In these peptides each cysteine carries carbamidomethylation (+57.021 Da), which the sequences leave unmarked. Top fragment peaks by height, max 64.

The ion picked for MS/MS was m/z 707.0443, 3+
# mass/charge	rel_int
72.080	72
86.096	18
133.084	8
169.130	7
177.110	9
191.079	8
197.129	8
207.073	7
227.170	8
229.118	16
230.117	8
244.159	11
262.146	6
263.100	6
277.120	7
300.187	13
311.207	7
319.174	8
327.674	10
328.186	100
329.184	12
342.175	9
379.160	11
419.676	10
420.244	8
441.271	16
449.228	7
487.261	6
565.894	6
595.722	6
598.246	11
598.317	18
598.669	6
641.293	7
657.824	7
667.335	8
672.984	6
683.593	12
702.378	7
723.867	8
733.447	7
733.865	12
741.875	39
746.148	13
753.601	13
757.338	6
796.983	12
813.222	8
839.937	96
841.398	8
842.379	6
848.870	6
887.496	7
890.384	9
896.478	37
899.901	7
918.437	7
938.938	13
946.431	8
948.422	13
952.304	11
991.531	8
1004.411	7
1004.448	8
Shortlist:
- (fo)-SLVLPVPAFNVINGGSHAGNK: 25%
- S(fo)LVLPVPAFNVINGGSHAGNK: 10%
- none of these: 65%
The doubt is over which residue is modified.
Precursor neutral mass: 2118.111 Da
Interpreted peaks, taking the likeliest candidate:
* 328.186 = b3
* 839.937 = y17^2
* 72.080 = imm(V)
* 741.875 = y15^2
* 896.478 = y18^2
* 86.096 = imm(L/I)
* 441.271 = b4
* 229.118 = b2
* 300.187 = a3
* 342.175 = internal INGG
* 197.129 = internal PV
* 841.398 = y9
* 657.824 = y13^2

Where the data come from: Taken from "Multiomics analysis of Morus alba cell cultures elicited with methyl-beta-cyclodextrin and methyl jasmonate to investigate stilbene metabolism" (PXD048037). The sample is from Morus alba. The digest was prepared with trypsin. Measured on 6550 iFunnel Q-TOF LC/MS (CID).